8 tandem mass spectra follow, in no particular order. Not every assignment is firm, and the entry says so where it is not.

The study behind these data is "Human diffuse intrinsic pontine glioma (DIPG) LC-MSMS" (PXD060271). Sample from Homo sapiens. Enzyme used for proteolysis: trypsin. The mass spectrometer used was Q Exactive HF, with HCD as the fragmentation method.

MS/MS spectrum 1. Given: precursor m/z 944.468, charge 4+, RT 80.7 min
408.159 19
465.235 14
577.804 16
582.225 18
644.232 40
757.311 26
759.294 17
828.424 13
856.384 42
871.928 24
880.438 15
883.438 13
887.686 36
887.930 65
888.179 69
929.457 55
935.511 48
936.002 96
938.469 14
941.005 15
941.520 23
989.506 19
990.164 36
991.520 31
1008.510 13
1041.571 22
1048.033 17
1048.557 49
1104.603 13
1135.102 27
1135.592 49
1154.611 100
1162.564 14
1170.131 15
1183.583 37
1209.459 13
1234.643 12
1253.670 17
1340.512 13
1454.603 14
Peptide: INPYM[+15.9949]SSPC[+47.9847]HIEMILTEKEQIVPKPEEEVAQK
Chance of being right: 0.30
Next best: none found
Fragment ions: 408.159 is internal PYM[+15.9949], 465.235 is y8^2+, 577.804 is y10^2+, 582.225 is internal PYM[+15.9949]SS, 887.686 is y30^4+, 887.930 is y30^4+ isotope, 888.179 is y30^4+ 2nd isotope, 929.457 is y8, 941.005 is y16^2+, 989.506 is y25^3+, 991.520 is y17^2+, 1104.603 is y19^2+, 1154.611 is y10, 1170.131 is y20^2+, 1234.643 is y21^2+, 1253.670 is y11

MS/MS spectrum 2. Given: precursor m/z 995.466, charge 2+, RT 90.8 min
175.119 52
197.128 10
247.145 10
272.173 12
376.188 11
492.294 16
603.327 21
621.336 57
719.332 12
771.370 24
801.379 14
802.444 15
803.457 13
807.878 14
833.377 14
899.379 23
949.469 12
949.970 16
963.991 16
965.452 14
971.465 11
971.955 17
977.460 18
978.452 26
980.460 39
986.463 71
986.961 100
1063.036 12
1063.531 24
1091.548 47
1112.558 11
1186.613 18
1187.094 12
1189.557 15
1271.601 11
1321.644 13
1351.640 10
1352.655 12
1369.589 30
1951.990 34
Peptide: not identified

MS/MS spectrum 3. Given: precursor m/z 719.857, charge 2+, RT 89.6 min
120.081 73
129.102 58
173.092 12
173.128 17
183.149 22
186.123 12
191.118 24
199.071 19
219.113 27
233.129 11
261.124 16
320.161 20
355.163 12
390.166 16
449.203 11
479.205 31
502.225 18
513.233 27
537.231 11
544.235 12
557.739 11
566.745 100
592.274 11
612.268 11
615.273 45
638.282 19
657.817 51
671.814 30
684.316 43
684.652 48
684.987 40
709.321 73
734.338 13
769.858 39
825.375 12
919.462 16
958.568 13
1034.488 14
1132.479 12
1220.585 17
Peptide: unidentified

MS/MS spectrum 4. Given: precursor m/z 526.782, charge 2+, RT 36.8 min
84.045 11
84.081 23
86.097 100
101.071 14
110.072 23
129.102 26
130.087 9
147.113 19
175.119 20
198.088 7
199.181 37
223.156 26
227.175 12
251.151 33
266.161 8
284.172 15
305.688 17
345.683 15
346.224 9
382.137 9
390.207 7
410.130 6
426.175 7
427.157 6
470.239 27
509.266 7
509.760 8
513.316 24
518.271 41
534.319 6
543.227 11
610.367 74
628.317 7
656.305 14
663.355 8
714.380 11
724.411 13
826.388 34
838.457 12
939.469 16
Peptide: ILM[+31.9898]EHIHK
Chance of being right: 0.90
Next best: none found
Fragment ions: 84.045 is Imm-E-H2O, 84.081 is Imm-K-NH3, 86.097 is Imm-L/I, 110.072 is Imm-H, 129.102 is y1-H2O, 130.087 is y1-NH3, 147.113 is y1, 199.181 is a2, 223.156 is internal HI-CO, 227.175 is b2, 251.151 is internal HI, 266.161 is y2-H2O, 284.172 is y2, 390.207 is b3, 470.239 is y7^2+, 518.271 is precursor-NH3^2+, 534.319 is y4, 543.227 is internal LM[+31.9898]EH, 656.305 is b5, 663.355 is y5, 826.388 is y6, 939.469 is y7

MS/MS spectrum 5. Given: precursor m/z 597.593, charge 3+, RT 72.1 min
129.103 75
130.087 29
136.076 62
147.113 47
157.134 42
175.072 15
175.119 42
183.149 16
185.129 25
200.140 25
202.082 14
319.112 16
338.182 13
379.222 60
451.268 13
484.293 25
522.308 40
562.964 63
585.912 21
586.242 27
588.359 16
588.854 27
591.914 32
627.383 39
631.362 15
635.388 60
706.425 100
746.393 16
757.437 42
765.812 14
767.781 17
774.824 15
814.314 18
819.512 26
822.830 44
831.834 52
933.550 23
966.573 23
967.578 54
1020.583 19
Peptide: KDDEENYLDLFSHK, carrying a potassium ion in place of a proton (+37.956 Da) at an undetermined site
Chance of being right: 0.40
Next best: none found
Fragment ions: 129.103 is y1-H2O, 130.087 is y1-NH3, 136.076 is Imm-Y, 147.113 is y1, 591.914 is precursor-NH3^3+, 631.362 is y5, 746.393 is y6, 765.812 is y12-NH3^2+, 814.314 is b13-NH3^2+, 822.830 is b13^2+, 831.834 is y13^2+

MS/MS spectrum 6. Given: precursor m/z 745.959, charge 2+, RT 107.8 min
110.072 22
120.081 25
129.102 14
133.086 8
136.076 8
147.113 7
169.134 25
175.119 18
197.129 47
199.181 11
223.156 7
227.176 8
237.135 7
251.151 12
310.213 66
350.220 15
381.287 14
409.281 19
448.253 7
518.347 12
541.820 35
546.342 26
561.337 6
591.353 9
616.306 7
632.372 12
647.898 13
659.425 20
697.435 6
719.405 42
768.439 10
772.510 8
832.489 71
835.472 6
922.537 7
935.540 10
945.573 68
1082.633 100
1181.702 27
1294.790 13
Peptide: PVLVHLLSAISSVR
Chance of being right: 0.99
Next best: none found
Fragment ions: 110.072 is Imm-H, 169.134 is a2, 175.119 is y1, 197.129 is b2, 199.181 is internal LL-CO, 223.156 is internal HL-CO, 227.176 is internal LL, 237.135 is internal VH, 251.151 is internal HL, 310.213 is b3, 350.220 is internal LVH, 381.287 is a4, 409.281 is b4, 448.253 is y4, 518.347 is a5, 541.820 is y10^2+, 546.342 is b5, 561.337 is y5, 591.353 is y11^2+, 632.372 is y6, 647.898 is y12^2+, 659.425 is b6, 697.435 is y13^2+, 719.405 is y7, 772.510 is b7, 832.489 is y8, 945.573 is y9, 1082.633 is y10, 1181.702 is y11, 1294.790 is y12

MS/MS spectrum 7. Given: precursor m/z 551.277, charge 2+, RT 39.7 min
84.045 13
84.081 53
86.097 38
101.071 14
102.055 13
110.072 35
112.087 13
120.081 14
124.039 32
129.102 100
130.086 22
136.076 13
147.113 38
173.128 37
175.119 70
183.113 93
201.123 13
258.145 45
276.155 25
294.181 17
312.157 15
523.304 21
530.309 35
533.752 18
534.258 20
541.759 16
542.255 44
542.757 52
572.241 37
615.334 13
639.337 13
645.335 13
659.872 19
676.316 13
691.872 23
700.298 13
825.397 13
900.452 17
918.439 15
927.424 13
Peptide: GNREDQINR
Chance of being right: 0.98
Next best: none found
Fragment ions: 84.045 is Imm-E-H2O, 86.097 is Imm-L/I, 101.071 is Imm-Q, 102.055 is Imm-E, 112.087 is Imm-R-NH3, 175.119 is y1, 530.309 is y4, 542.757 is precursor-NH3^2+, 572.241 is b5, 645.335 is y5, 700.298 is b6, 927.424 is b8

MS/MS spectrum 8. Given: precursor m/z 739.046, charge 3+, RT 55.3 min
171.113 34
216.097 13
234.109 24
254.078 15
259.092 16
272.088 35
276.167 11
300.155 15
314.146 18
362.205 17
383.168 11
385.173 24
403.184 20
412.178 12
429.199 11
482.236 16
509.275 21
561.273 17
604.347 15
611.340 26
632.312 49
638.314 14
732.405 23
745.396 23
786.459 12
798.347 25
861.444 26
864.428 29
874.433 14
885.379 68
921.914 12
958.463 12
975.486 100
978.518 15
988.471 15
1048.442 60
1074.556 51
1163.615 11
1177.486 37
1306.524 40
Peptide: KKVW[+15.9949]LDPNETNEIANANSR
Chance of being right: 0.35
Next best: none found
Fragment ions: 561.273 is y5, 632.312 is y6, 745.396 is y7, 786.459 is b6, 874.433 is y8, 921.914 is y16-NH3^2+, 988.471 is y9